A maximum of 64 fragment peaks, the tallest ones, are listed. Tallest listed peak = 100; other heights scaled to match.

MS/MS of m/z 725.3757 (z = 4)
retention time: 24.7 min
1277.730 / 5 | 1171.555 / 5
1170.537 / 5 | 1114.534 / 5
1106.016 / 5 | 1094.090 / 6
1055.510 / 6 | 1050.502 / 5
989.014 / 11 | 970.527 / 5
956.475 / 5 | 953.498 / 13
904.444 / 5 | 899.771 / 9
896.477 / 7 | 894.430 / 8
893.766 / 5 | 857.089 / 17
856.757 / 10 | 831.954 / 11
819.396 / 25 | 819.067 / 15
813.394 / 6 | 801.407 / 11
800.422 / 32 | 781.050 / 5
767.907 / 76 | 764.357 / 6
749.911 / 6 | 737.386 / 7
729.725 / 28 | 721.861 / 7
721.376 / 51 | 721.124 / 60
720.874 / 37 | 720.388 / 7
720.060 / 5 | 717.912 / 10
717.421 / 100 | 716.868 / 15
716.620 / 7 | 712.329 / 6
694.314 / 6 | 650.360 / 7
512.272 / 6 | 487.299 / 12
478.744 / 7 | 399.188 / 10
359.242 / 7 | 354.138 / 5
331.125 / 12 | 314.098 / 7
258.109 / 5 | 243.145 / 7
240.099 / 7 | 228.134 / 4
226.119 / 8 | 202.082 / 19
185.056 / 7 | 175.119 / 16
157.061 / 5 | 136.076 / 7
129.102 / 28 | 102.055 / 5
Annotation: 102.055: a(1), 136.076: Imm-Y, 175.119: y(1), 240.099: b(2)-H2O, 243.145: internal NK, 258.109: b(2), 354.138: b(3)-H2O, 512.272: y(12)+++, 694.314: b(6)-H2O, 712.329: b(6), 720.874: precursor-H2O++++, 721.124: precursor-NH3++++, 721.376: precursor-NH3++++ 13C, 729.725: y(18)+++, 767.907: y(12)++, 800.422: y(20)+++, 831.954: y(13)++, 896.477: y(14)++, 953.498: y(15)++, 989.014: y(16)++, 1094.090: y(18)++
Likeliest peptide: EQNKPDPLANEKPAEEKLLMRYER
Confidence: 90%
Modifications: none
Elemental formula: C125H204N36O41S
Mass error: +1.1 ppm
Intensity explained: 46%
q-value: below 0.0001
From protein: Carboxyl-terminal protease (Amuc_1631, B2UM07)
Location: 194-217
Taxon: Akkermansia muciniphila
Precursor neutral mass: 2897.474 Da
Looks chimeric with: SNEINLQEFKMHEKDSGSSSYQIAR, 4+, precursor 725.35. Ions: 202.082: b(2), 331.125: b(3), 359.242: y(3), 487.299: y(4), 650.360: y(5), 1055.510: y(10), 1170.537: y(11)

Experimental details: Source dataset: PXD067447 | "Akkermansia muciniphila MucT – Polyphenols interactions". The sample derives from Akkermansia muciniphila ATCC BAA-835. The sample: strain: MucT (ATCC BAA-835); material: cells; medium: basal medium; treatment: vehicle control; time: 12 h. The peptides come from proteins digested with trypsin. Note that the data were acquired on Orbitrap Exploris 480 with HCD fragmentation.